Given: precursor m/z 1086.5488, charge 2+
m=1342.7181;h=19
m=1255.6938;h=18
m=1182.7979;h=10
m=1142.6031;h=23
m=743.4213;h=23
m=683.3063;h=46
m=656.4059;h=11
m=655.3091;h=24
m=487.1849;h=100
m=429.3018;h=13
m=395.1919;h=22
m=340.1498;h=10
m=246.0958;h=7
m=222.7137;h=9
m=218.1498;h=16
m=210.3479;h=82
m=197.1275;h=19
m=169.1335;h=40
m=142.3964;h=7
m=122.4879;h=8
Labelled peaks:
ion	m/z
y_2	218.15
y_7	743.42
y_11	1142.60
y_12	1255.69
y_13	1342.72
b_3	340.15
b_4	487.18
b_6	683.31
a_2	197.13
a_6	655.31
Putative peptide: [-17.0265]-QLDM[+15.9949]PVFSLGDQVSPVEIAK [fairly confident]
PTMs: cyclisation to pyroglutamate on the N-terminus and oxidation on M4
Chemical formula: C97H154N22O32S
Cleavages seen: 8 of 19
Protein match: Signal recognition particle protein (ffh, P37105)
Protein positions: 155-174
Taxon: Bacillus subtilis

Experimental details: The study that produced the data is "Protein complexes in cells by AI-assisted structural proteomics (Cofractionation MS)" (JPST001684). The sample was taken from Bacillus subtilis subsp. subtilis str. 168. Recorded for this sample: strain: 168. The peptides result from digestion with trypsin. Analysis was carried out on Q Exactive.